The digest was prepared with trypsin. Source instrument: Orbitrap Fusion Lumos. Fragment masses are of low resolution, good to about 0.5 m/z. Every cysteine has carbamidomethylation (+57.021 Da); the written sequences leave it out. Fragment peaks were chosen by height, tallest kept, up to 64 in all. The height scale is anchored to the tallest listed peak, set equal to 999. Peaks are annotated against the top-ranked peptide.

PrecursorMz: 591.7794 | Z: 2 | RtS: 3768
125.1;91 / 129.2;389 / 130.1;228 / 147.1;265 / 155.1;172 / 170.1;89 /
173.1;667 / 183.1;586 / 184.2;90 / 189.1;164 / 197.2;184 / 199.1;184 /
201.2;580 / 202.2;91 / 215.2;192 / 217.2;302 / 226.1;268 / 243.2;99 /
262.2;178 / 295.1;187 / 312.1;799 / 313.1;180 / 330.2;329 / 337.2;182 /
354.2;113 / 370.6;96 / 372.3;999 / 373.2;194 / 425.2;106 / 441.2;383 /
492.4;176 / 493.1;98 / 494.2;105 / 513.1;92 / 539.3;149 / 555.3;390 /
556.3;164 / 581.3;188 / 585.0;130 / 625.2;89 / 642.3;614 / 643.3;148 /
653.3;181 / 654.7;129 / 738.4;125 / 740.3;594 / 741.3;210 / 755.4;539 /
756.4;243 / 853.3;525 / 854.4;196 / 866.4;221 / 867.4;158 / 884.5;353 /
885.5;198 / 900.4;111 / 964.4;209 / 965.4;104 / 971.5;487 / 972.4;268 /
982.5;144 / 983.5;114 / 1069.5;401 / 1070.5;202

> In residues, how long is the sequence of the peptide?
The peptide has 10 residues.

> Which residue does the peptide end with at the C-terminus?
K, that is, lysine.

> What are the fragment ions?
y1 (147.1), y3 (372.3), y4 (539.3), y5 (653.3), y6 (740.3), y7 (853.3), y8 (982.5), y9 (1069.5), b2 (201.2), b3 (330.2), y1-H2O (129.2), y3-H2O (354.2), y4-H3PO4 (441.2), y5-H3PO4 (555.3), y6-H3PO4 (642.3), y7-H3PO4 (755.4), y8-H3PO4 (884.5), y8-H2O (964.4), y9-H3PO4 (971.5), b2-H2O (183.1), b3-H2O (312.1), b4-H2O (425.2), a2 (173.1), y3 iso1 (373.2), y5-H3PO4 iso1 (556.3), y6-H3PO4 iso1 (643.3), y6 iso1 (741.3), y7-H3PO4 iso1 (756.4), y7 iso1 (854.4), y8-H3PO4 iso1 (885.5), y9-H3PO4 iso1 (972.4), y8 iso1 (983.5), y9 iso1 (1070.5)

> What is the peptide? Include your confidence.
LSELSNS(+79.97)PQK, very high

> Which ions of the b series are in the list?
b2 and b3.

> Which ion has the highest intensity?
Assignment for m/z 372.3: y3, i.e. the last 3 residues (PQK), charge 1+.

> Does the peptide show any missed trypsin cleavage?
None present.

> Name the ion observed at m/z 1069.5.
mz=1069.5; ion=y9; description=the last 9 residues (SELSNSPQK), charge 1+